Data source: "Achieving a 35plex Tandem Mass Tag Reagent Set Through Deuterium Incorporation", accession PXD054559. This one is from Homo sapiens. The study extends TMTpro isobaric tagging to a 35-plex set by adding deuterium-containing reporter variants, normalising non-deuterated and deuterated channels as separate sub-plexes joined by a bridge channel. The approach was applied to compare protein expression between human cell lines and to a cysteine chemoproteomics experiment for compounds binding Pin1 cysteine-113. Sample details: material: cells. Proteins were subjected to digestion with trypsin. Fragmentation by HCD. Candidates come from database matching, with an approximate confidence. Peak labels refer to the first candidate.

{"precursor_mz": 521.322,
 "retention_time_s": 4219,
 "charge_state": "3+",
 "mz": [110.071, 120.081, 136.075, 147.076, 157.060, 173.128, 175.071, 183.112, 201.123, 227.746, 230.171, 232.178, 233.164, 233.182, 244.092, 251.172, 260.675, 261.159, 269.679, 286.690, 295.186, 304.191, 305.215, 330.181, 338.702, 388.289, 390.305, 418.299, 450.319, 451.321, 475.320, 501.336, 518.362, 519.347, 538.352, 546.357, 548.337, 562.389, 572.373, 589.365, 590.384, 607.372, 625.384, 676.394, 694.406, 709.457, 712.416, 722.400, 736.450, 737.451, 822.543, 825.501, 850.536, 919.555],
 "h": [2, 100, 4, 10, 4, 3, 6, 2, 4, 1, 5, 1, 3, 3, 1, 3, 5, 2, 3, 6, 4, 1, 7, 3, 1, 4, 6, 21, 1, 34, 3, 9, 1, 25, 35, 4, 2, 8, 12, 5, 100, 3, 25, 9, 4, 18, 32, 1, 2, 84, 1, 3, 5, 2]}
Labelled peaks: 451.321 = y1, 538.352 = y2, 269.679 = y2++, 625.384 = y3, 712.416 = y4, 825.501 = y5, 418.299 = b1, 519.347 = b2, 590.384 = b3, 737.451 = b4, 850.536 = b5, 260.675 = y2-H2O++, 607.372 = y3-H2O, 304.191 = y3-H2O++, 694.406 = y4-H2O, 501.336 = b2-H2O, 572.373 = b3-H2O, 919.555 = b6-H2O, 390.305 = a1, 562.389 = a3, 709.457 = a4, 822.543 = a5, 147.076 = internal SS-CO, 157.060 = internal SS-H2O, 173.128 = internal LS-CO, 175.071 = internal SS, 183.112 = internal LS-H2O, 201.123 = internal LS, 233.164 = internal FL-CO, 261.159 = internal FL, 120.081 = imm. F, 305.215 = whole tag
Interpretation: (+304.21)-ITAFLSSSK(+304.21) (0.99)
Mods: a TMTpro tag on the N-terminus and a TMTpro tag on K9
Monoisotopic mass: 1560.9372 Da
Matched intensity: 90%
Cleavages seen: 8 of 8
Source protein: Unhealthy ribosome biogenesis protein 2 homolog (URB2, Q14146)
Residues: 1026-1034
Observed mass: 1560.944 Da